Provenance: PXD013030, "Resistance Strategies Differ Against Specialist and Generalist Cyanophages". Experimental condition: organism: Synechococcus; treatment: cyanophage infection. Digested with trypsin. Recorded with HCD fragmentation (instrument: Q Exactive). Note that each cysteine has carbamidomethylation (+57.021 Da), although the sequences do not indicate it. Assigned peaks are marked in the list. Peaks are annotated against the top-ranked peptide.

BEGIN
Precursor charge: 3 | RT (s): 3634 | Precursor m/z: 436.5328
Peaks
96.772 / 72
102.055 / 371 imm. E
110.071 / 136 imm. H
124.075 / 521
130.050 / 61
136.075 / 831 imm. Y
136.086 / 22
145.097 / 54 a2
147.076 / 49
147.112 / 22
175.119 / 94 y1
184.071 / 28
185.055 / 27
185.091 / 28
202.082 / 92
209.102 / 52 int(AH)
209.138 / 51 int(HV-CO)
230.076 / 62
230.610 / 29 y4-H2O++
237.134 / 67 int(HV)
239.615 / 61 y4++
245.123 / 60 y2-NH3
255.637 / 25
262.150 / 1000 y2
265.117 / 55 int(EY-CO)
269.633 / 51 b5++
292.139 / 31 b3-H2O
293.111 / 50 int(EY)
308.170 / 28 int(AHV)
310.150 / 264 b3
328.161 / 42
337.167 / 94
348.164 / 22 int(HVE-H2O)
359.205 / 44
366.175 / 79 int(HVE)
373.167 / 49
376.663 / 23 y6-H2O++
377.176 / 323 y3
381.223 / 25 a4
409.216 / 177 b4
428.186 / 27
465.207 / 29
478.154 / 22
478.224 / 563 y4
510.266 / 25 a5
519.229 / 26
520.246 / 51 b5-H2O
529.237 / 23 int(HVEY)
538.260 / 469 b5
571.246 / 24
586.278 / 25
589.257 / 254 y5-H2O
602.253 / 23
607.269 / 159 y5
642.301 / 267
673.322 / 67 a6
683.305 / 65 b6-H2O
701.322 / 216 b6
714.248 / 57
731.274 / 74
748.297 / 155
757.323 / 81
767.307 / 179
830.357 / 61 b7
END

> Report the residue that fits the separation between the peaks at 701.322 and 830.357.
The gap is 129.035, which matches glutamate (E), residue mass 129.043.

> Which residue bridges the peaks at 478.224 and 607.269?
Gap 129.045: glutamate (E), residue mass 129.043.

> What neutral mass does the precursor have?
Take the m/z, subtract 1.00728, multiply what remains by 3, and you get 1306.577 Da.

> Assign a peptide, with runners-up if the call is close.
TAHVEYETDSR, high

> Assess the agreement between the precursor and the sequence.
Taking 436.5336 as the calculated m/z, the error equals -1.8 ppm.

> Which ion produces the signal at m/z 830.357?
m/z 830.357 is labelled b7, which refers to the first 7 residues (TAHVEYE), charge 1+.